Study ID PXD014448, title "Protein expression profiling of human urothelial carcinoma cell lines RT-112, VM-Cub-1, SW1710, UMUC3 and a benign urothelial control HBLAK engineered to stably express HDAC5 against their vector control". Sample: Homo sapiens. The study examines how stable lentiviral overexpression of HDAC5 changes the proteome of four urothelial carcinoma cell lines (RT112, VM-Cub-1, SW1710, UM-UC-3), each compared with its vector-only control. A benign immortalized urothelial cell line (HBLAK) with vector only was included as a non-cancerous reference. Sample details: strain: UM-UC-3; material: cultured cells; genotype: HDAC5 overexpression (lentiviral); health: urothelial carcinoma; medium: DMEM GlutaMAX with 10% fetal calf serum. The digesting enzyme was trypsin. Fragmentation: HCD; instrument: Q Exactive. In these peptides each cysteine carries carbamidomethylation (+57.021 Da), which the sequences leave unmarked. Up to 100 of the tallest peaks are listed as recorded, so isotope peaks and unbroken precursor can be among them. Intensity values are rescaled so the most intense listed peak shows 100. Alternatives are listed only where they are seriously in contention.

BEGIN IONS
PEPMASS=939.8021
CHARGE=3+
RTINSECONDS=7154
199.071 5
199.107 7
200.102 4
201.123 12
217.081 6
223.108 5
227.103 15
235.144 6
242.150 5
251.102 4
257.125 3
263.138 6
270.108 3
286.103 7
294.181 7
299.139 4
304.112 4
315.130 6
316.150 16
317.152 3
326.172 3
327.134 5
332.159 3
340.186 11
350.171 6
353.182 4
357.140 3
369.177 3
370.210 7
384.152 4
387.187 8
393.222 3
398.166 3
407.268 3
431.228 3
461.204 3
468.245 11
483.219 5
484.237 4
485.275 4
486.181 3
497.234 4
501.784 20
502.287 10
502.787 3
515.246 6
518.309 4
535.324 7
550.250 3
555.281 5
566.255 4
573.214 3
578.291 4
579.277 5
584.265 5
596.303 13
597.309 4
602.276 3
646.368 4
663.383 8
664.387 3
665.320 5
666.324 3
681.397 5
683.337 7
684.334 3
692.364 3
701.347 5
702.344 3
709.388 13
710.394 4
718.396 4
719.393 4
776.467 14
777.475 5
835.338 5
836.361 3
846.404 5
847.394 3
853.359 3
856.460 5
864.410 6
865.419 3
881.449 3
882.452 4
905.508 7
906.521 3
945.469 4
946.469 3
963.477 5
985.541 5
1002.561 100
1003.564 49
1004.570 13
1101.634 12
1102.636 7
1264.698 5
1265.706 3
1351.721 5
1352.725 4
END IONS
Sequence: SLDAQSVYVATDSESYVPELQQLFK
Certainty: almost certain, 99%
Modified residues: none; Elemental formula: C126H193N29O44; Bonds covered: 18 of 24; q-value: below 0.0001; Source protein: GDP-fucose protein O-fucosyltransferase 1 (POFUT1, Q9H488); Position in protein: 300-324; Species: Homo sapiens; Neutral mass: 2816.384 Da; Order not fixed by the main ion series: S1-L2, A10-E14, F24-K25
Marked peaks:
199.071 internal TD-H2O
199.107 internal PE-CO
200.102 internal AQ
201.123 b(2)
217.081 internal TD
223.108 internal SY-CO
227.103 internal PE
235.144 internal VY-CO
242.150 internal LQ
251.102 internal SY
257.125 internal QQ
263.138 internal VY
286.103 internal TDS-H2O
294.181 y(2)
304.112 internal TDS
315.130 internal DAQ
316.150 b(3)
317.152 b(3) 13C
326.172 internal VPE
332.159 internal SVY-H2O
340.186 internal PEL
350.171 internal SVY
369.177 b(4)-H2O
370.210 internal LQQ
387.187 b(4)
407.268 y(3)
468.245 internal PELQ
497.234 b(5)-H2O
501.784 y(8)++
502.287 y(8)++ 13C
502.787 y(8)++ 13C2
515.246 b(5)
535.324 y(4)
584.265 b(6)-H2O
596.303 internal PELQQ
597.309 internal PELQQ 13C
602.276 b(6)
663.383 y(5)
664.387 y(5) 13C
683.337 b(7)-H2O
684.334 b(7)-H2O 13C
701.347 b(7)
709.388 internal PELQQL
710.394 internal PELQQL 13C
776.467 y(6)
777.475 y(6) 13C
846.404 b(8)-H2O
864.410 b(8)
865.419 b(8) 13C
905.508 y(7)
945.469 b(9)-H2O
946.469 b(9)-H2O 13C
963.477 b(9)
985.541 y(8)-NH3
1002.561 y(8)
1003.564 y(8) 13C
1004.570 y(8) 13C2
1101.634 y(9)
1102.636 y(9) 13C
1264.698 y(10)
1265.706 y(10) 13C
1351.721 y(11)
1352.725 y(11) 13C